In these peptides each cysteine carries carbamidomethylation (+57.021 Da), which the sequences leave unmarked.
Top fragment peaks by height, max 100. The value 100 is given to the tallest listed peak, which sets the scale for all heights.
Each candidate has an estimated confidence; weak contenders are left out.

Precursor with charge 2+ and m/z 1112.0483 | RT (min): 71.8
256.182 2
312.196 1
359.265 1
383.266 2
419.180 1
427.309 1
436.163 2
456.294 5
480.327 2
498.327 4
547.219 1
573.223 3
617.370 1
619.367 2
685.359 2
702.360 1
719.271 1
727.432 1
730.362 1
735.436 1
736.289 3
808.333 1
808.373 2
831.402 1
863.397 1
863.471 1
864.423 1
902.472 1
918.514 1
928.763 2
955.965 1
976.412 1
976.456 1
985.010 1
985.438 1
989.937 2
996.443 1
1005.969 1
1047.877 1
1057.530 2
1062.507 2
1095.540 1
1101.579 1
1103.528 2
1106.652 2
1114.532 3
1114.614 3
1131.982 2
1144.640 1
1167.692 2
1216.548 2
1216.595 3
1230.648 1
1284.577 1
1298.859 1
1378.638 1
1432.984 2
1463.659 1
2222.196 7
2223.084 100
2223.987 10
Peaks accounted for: y4 (456.294); y5 +Y (619.367); y10 (1230.648); b3 +CQF (436.163); b4 +H (573.223); b5 +Y (736.289); b5-NH3 (719.271); b8-NH3 (976.412); p-NH3²⁺ (1103.528); p (2223.084)
Call: CQFHYVSASPWQLYPALR (0.90)
PTMs: only the fixed ones; Monoisotopic mass: 2222.0731 Da; Mass error: +4.0 ppm; Share of listed intensity explained: 56%; Backbone bonds with an ion: 6 of 17

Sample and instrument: The sample was obtained from Adineta vaga. Experimental condition: material: whole animal soluble protein extract. The enzyme used for digestion was trypsin. The instrument was timsTOF Pro.